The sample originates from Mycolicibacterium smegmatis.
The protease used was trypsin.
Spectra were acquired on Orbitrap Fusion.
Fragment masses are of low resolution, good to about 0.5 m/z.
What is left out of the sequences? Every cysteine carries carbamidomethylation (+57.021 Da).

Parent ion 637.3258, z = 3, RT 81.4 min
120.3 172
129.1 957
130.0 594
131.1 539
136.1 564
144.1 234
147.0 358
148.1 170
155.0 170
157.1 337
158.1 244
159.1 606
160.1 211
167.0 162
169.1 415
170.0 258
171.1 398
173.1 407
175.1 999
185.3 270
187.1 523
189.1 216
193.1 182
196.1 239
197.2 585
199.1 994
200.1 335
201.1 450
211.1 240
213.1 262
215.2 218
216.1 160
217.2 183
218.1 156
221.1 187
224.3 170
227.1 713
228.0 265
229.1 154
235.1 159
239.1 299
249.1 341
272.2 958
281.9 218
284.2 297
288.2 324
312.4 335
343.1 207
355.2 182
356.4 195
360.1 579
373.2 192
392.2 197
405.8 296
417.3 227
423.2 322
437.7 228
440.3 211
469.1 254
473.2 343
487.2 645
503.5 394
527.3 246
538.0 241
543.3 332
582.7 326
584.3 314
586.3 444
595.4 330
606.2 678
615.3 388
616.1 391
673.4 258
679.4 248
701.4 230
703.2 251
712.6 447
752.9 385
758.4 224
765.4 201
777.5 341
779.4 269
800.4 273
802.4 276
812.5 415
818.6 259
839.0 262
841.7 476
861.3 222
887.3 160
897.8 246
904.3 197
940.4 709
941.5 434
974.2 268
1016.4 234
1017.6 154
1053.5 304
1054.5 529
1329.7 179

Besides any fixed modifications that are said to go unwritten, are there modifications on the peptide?
No, there is none to report.

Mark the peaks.
- 147.0: y1 +K
- 487.2: y4 +PWG
- 812.5: y7 +GMH
- 940.4: y9 +GA
- 1053.5: y10 +L
- 527.3: y10^2
- 584.3: y11^2 +I
- 1329.7: y12 +Y
- 712.6: b14^2
- 129.1: y1-H2O
- 136.1: Imm-Y
- 941.5: y9 isotope

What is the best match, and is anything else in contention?
* SAPEPVYILGAGMHPWGK | very high

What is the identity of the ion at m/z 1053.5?
The peak at m/z 1053.5 is the ion y10, which here means the last 10 residues (LGAGMHPWGK), charge 1+.

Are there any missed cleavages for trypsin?
The peptide contains none.

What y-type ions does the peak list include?
y1, y4, y7, y9, y10, y11 and y12.